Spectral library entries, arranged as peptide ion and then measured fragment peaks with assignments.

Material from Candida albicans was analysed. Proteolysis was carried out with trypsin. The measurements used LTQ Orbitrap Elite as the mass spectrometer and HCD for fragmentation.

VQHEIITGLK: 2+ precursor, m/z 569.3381
101.072 61 immonium Q
110.072 890 immonium H
117.103 480
120.082 68
126.056 68
129.067 137
129.103 506 y(1)-H2O
130.087 380 y(1)-NH3
132.077 83
136.077 493
138.067 49
143.082 203
147.114 646 y(1)
159.092 84
170.061 54
171.077 253
175.120 356
181.098 142
183.114 71
186.125 143
188.104 393
194.083 86
195.090 125
198.089 181
199.073 125
200.141 112 a(2)
201.125 151
211.109 241 b(2)-NH3
214.120 76
215.140 68
216.099 814
218.151 120
221.104 68
226.083 90
228.136 299 b(2)
229.120 93
239.116 79
243.110 202
243.135 58
248.115 58
249.099 215
260.199 114 y(2)
267.110 370
274.190 81
287.100 73
292.131 140
294.121 76
312.131 98
313.116 67
317.221 156 y(3)
324.132 137
330.142 150
333.179 51
343.163 106
360.193 93
362.184 88 internal HEI-H2O
365.195 201 b(3)
378.142 100
380.195 164 internal HEI
385.246 55 internal IITG
414.217 49
418.269 275 y(4)
421.259 256
455.774 701 y(8)²⁺
458.237 190
471.207 104
491.228 57
493.280 112 internal HEII
494.235 183 b(4)
510.799 287 y(9)-H2O²⁺
511.295 396 y(9)-NH3²⁺
531.354 179 y(5)
536.290 87
537.275 52
551.827 76
554.297 66
571.323 965
571.397 123
607.323 132 b(5)
633.320 49
644.438 278 y(6)
650.328 125
651.343 173
690.327 62
707.352 999
717.335 65
755.468 55 y(7)-H2O
764.435 97
765.423 51
773.480 446 y(7)
806.420 347
816.403 72
845.453 77
860.464 50 b(8)-H2O
878.473 84 b(8)
903.433 93
910.542 569 y(8)
920.464 514
1031.493 96
1032.488 107
Estimated confidence: high, 99%

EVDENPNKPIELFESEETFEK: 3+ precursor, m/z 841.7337
102.056 304 a(1)
104.054 651
106.049 193
110.072 362
120.082 999 immonium F
129.103 451 y(1)-H2O
130.087 194 y(1)-NH3
132.077 133
136.076 168
147.114 362 y(1)
175.120 165
183.114 417
183.150 172
199.182 176
200.140 204
201.125 842 a(2)
211.108 251 b(2)-H2O
211.144 103
212.104 313
215.086 119
215.141 97
217.082 182
226.084 220
226.120 258
227.177 96
228.136 263
229.118 148 b(2)
233.166 95
239.115 104
243.110 291
244.093 183
245.078 390
246.183 126
249.124 253
258.146 118 y(2)-H2O
260.108 679
262.103 244
276.157 147 y(2)
277.119 182
288.138 110
294.182 109
323.173 193
325.189 129
326.137 249 b(3)-H2O
330.143 99
331.182 358
333.181 114
340.197 511 internal PNK
359.122 203 internal DEN
359.176 510
361.176 203
423.228 214 y(3)
470.280 137
524.274 232 y(4)
577.324 165
653.317 180 y(5)
656.326 102
677.358 207
679.384 252 internal PNKPIE
727.887 135
752.361 94
782.356 112 y(6)
792.464 130
832.935 112
843.403 261
843.918 179
844.435 105
858.462 112
867.389 100
869.392 516 y(7)
901.503 513
902.507 855
943.491 162
943.994 222
968.987 130 y(16)²⁺
972.541 212
973.545 406
980.431 110 y(8)-H2O
998.437 405 y(8)
1001.497 96
1014.457 147
1119.596 99
1120.615 233
1121.616 304
1127.538 124
1138.563 119
1145.503 359 y(9)
1148.538 131
1149.581 133
1150.097 169
1216.651 267
1220.656 136
1221.663 418
1222.666 528
1258.589 138 y(10)
1265.613 95 b(11)
1320.729 172
1321.737 281
1352.656 220
1597.772 224 y(13)
Estimated confidence: high, 99%

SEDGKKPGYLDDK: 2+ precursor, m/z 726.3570
101.108 30 immonium K
110.072 74
126.056 38
127.087 25 internal PG-CO
129.067 25
129.103 999 y(1)-H2O
130.087 180 y(1)-NH3
136.077 66 immonium Y
141.067 28
147.114 306 y(1)
154.051 49
155.083 52 internal PG
169.062 41
171.078 73
175.120 32
186.089 114
186.125 280 internal GK
189.088 258 a(2)
202.084 23
217.083 269 b(2)
218.152 46
225.098 23
226.120 57
244.131 64 y(2)-H2O
245.114 30 y(2)-NH3
257.199 47 internal KK
262.141 484 y(2)
283.141 165
290.149 23
301.153 162 internal DGK
314.220 50 internal GKK
316.105 24
318.145 92 internal PGY
332.111 118 b(3)
359.159 23 y(3)-H2O
371.121 23 b(4)-H2O
377.170 168 y(3)
389.133 67 b(4)
403.235 36
429.250 33 internal DGKK
431.233 49 internal PGYL
452.140 86
490.253 114 y(4)
499.222 47 b(5)-H2O
512.744 39
517.230 59 b(5)
532.303 25 y(9)²⁺
546.262 114 internal PGYLD
559.326 30
560.809 80 y(10)²⁺
595.794 31 b(11)²⁺
597.291 98
608.774 57
618.327 114 y(11)²⁺
620.271 27
627.318 41 b(6)-H2O
632.255 28
640.754 50
645.325 155 b(6)
651.747 29
653.311 122 y(5)
653.803 74
655.760 33
656.265 35
661.286 117 internal PGYLDD
661.776 26
662.301 63
662.815 43
663.227 80
663.740 62
673.244 25
674.351 56
679.298 34
686.282 25
699.837 26
703.802 30
710.337 69 y(6)
717.356 121 prec-H2O²⁺
718.794 39
728.300 154
789.388 101 y(7)-H2O
807.394 695 y(7)
859.470 53
917.478 28 y(8)-H2O
935.490 216 y(8)
962.471 33 b(9)
974.503 37
1002.499 35
1007.432 26
1024.457 77
1025.474 44
1075.547 26 b(10)
1089.522 42
1120.615 36 y(10)
1121.599 27
1139.491 43
1190.575 79 b(11)
1235.639 51 y(11)
1268.547 34
1305.595 41 b(12)
Estimated confidence: high, 99%

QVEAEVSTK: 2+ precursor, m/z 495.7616
100.077 178
101.072 238 a(1)
102.056 363 immonium E
110.061 75
110.072 540
116.071 82
120.082 228
126.092 141
127.088 128
129.067 110
129.103 909 y(1)-H2O
130.050 65
130.087 455 y(1)-NH3
131.082 79
133.062 517
136.077 257
138.092 92
143.083 72
145.098 234
147.114 623 y(1)
155.082 257
155.118 124
159.078 161
171.077 104
173.093 145
175.120 311
182.130 323
183.078 102
183.114 999
183.149 233
185.093 254
187.109 70
189.088 89
200.141 324 a(2)
201.089 167
201.124 209
210.125 151 b(2)-H2O
211.109 216 b(2)-NH3
211.145 67
213.088 101
217.082 80
228.135 74 b(2)
230.151 76 y(2)-H2O
234.146 63
242.115 124
244.167 80
248.162 196 y(2)
258.145 87
260.198 72
267.999 63
273.136 67
276.066 68
276.156 112
282.111 141
291.168 102
312.122 104 internal EAE-H2O
327.132 67
327.203 87
330.130 73 internal EAE
335.195 382 y(3)
339.168 156 b(3)-H2O
340.151 99 b(3)-NH3
358.191 69
362.206 95
383.012 68
389.254 105
416.206 124
433.246 126
434.264 214 y(4)
436.188 74
437.737 66
444.211 92
463.687 110
466.224 123
474.225 127
486.758 361 prec-H2O²⁺
487.753 64
498.272 254
539.249 171 b(5)-H2O
545.295 73 y(5)-H2O
550.235 76
563.308 98 y(5)
587.305 69
618.327 105
619.341 223
629.288 86
634.345 239 y(6)
690.381 103
715.378 499
745.384 132 y(7)-H2O
750.339 81
763.387 315 y(7)
776.363 105
777.419 139
778.410 64
821.420 101
825.409 109
864.392 184
963.458 167
967.445 177
Estimated confidence: high, 99%

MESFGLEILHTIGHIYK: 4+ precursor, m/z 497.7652
101.072 32
102.056 147 immonium E
103.055 34
104.054 341 immonium M
110.072 332 immonium H
120.082 999 immonium F
122.061 23
126.056 31
129.103 196 y(1)-H2O
130.087 113 y(1)-NH3
136.077 149 immonium Y
137.108 24
140.072 27
141.067 23
143.119 174 internal GL-CO
144.082 44
147.114 178 y(1)
150.059 33
157.135 28
159.077 43
159.093 33
159.114 37
162.092 58
167.082 25
167.094 30 internal GH-CO
170.064 47
171.078 37
171.114 152 internal GL
173.130 111
175.120 49
177.104 24 internal FG-CO
187.072 50
187.144 34 internal TI-CO
188.075 174
189.088 28 internal ES-CO
193.098 101
195.089 62 internal GH
197.130 33 internal TI-H2O
199.073 34 internal ES-H2O
199.182 42
201.125 27
205.099 25 internal FG
207.114 517 internal SF-CO
207.134 25
215.086 24
215.141 84 internal TI
217.083 23 internal ES
223.156 24 internal LH-CO
231.115 29
233.097 235 a(2)
233.166 24
235.110 66 internal SF
239.116 26 internal HT
243.135 72 internal LE
249.126 54
251.150 75 internal LH
260.199 36
261.092 112 b(2)
277.121 62
292.131 43 internal SFG
292.165 26 y(2)-H2O
300.159 107 internal GLE
308.174 91 internal IGH
310.178 172 y(2)
334.142 25
346.142 28
348.124 27 b(3)
393.264 24
397.259 24
409.223 33 internal HTIG
413.241 39 internal GLEI
423.263 30 y(3)
454.282 90
475.768 24 y(8)-H2O²⁺
476.265 24
484.775 45 y(8)²⁺
485.278 53 y(8)²⁺+i
522.308 55
536.303 50
541.313 27 y(9)²⁺
545.311 34
546.288 34
567.364 53
572.379 32
589.785 36
617.343 41 y(5)
646.326 54
659.367 43
662.373 48 y(11)²⁺
685.470 26
714.429 32
730.429 33 y(6)
747.429 67 y(13)²⁺
772.459 23
785.466 44
805.461 35
831.476 98 y(7)
914.506 35
968.541 72 y(8)
1081.619 49 y(9)
Estimated confidence: high, 99%

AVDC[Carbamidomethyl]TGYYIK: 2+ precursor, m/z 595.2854
101.072 29
102.056 55
110.072 75
120.082 68
129.103 212 y(1)-H2O
130.087 114 y(1)-NH3
133.044 47 immonium C(cam)
133.062 112
136.076 325 immonium Y
143.119 999 a(2)
147.114 226 y(1)
159.077 27 internal TG
169.098 18
171.078 18
171.114 257 b(2)
173.057 36
175.120 44
178.062 25
179.094 73
181.098 40
183.150 33
185.166 20
187.109 20 internal VD-CO
193.098 18 internal GY-CO
197.130 21
199.182 401
201.125 45
207.089 54
213.161 17
214.157 20
215.104 36 internal VD
221.094 18 internal GY
227.177 76
228.136 21
229.120 37
240.137 31
244.166 24
248.071 32 internal DC[Carbamidomethyl]-CO
249.160 38
258.146 30 a(3)
259.093 27
260.198 93 y(2)
262.153 21
276.067 58 internal DC[Carbamidomethyl]
276.155 26
277.119 17
286.105 37
286.142 76 b(3)
287.101 22
292.132 29
294.180 26
319.108 22 internal C[Carbamidomethyl]TG
322.143 68 internal TGY
327.136 27 internal YY
370.154 43
384.158 67 internal GYY
391.197 17
416.126 53
423.222 26
423.271 105
424.266 33
434.135 44 internal DC[Carbamidomethyl]TG
454.179 20
469.221 26
482.169 36
485.203 35 internal TGYY
492.243 21
509.245 33
528.164 20
545.187 30
546.288 26
552.273 28
569.206 48
582.311 19
586.325 33 y(4)
597.202 63
597.316 56
598.298 18
599.353 21
629.301 28
643.349 97 y(5)
650.321 48
681.306 52
700.342 21
732.269 22
744.400 121 y(6)
760.259 35
790.398 20
796.341 22
848.404 18
853.363 81
903.485 28
904.429 84 y(7)
950.378 70
967.405 262
969.431 25
1001.448 23 y(8)-H2O
1017.482 26
1019.457 273 y(8)
1080.488 33
Estimated confidence: high, 99%